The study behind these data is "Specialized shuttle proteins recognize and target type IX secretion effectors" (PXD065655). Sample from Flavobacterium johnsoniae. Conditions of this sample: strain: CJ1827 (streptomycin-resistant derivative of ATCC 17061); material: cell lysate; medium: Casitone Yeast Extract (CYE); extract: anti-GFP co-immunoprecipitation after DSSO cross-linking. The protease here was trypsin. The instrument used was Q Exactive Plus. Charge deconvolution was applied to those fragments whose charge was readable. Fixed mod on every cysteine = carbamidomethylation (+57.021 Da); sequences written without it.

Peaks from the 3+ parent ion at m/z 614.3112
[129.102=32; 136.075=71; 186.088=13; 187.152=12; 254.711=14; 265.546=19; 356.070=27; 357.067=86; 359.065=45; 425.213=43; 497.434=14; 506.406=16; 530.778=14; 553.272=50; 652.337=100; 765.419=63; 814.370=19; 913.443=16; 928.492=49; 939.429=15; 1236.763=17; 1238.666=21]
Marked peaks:
425.213: y3 +SYR
553.272: y4 +Q
652.337: y5 +V
765.419: y6 +L
928.492: y7 +Y
814.370: b8
913.443: b9 +V
136.075: Imm-Y
Proposed peptide: DKDGNNLGVYLVQSYR
Confidence in the match: 0.90
Other candidates: -
Molecular formula: C80H125N23O27
Error: +0.1 ppm
Intensity explained: 54%
Cleavages seen: 6 of 15
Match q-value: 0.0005
Protein: Uncharacterized protein (BKM63_19670, A0A1J7C3A5)
Species: Flavobacterium johnsoniae
Order not shown by the fragments: D1-G8, S14-R16